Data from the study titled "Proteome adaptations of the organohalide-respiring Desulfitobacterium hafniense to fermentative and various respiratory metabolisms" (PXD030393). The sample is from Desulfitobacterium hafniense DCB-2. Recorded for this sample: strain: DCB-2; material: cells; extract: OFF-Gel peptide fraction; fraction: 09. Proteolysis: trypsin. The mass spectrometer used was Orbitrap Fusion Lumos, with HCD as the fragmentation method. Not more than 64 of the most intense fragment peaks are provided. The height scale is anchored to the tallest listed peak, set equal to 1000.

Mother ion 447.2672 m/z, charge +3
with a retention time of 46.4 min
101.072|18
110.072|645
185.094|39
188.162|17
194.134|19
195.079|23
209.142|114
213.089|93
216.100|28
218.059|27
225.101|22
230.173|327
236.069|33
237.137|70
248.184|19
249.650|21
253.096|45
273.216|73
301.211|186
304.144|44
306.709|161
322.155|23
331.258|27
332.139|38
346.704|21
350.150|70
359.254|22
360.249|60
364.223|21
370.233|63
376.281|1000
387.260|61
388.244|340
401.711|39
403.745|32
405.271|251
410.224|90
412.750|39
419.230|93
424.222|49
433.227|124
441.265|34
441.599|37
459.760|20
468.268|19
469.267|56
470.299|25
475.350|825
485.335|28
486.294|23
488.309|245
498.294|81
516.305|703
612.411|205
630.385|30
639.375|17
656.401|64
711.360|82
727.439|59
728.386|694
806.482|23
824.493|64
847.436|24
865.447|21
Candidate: [+229.1629]-ASQPDHVK[+229.1629], probability 99%
Modified residues: a TMT 6/10/11-plex tag on the N-terminus and a TMT 6/10/11-plex tag on K8
Elemental formula: C53[13C]8H100N14[15N]2O17
Calculated monoisotopic mass: 1338.7661 Da
Error: +10.2 ppm
Share of listed intensity explained: 86%
Source protein: Aldo/keto reductase (Dhaf_2893, B8FYJ3)
Precursor neutral mass: 1338.780 Da
Fragment assignments:
101.072|18 (Q immonium)
110.072|645 (H immonium)
185.094|39 (internal-PD-CO)
188.162|17 (?)
194.134|19 (?)
195.079|23 (?)
209.142|114 (internal-HV-CO)
213.089|93 (internal-PD)
216.100|28 (internal-SQ)
218.059|27 (?)
225.101|22 (internal-DH-CO)
230.173|327 (tag ion)
236.069|33 (?)
237.137|70 (internal-HV)
248.184|19 (?)
249.650|21 (?)
253.096|45 (internal-DH)
273.216|73 (a1)
301.211|186 (b1)
304.144|44 (?)
306.709|161 (y3++)
322.155|23 (?)
331.258|27 (?)
332.139|38 (?)
346.704|21 (?)
350.150|70 (internal-PDH)
359.254|22 (y1-NH3)
360.249|60 (a2)
364.223|21 (y4++)
370.233|63 (b2-H2O)
376.281|1000 (y1)
387.260|61 (?)
388.244|340 (b2)
401.711|39 (?)
403.745|32 (y5-H2O++)
405.271|251 (?)
410.224|90 (?)
412.750|39 (y5++)
419.230|93 (?)
424.222|49 (b6-H2O++)
433.227|124 (b6++)
441.265|34 (precursor-H2O+++)
441.599|37 (precursor-H2O+++ M+1)
459.760|20 (?)
468.268|19 (y6-NH3++)
469.267|56 (?)
470.299|25 (?)
475.350|825 (y2)
485.335|28 (?)
486.294|23 (?)
488.309|245 (a3)
498.294|81 (b3-H2O)
516.305|703 (b3)
612.411|205 (y3)
630.385|30 (?)
639.375|17 (?)
656.401|64 (?)
711.360|82 (b5-NH3)
727.439|59 (y4)
728.386|694 (b5)
806.482|23 (y5-H2O)
824.493|64 (y5)
847.436|24 (b6-H2O)
865.447|21 (b6)